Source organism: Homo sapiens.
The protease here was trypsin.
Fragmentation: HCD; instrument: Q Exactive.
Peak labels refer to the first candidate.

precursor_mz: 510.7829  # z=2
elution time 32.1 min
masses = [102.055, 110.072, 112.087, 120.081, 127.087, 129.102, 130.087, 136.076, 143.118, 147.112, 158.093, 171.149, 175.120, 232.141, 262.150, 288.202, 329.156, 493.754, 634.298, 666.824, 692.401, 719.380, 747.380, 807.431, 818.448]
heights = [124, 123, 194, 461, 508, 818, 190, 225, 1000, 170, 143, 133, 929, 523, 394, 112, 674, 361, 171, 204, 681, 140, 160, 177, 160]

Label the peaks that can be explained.
175.120  y1+
692.401  y6+
807.431  y7+
329.156  b2+
634.298  b5+
747.380  b6+
158.093  y1-NH3+
719.380  a6+
112.087  Imm-R-NH3
120.081  Imm-F

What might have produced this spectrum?
(+57.02)-RDGTFLVR, probability 85%; else anything else, probability 15%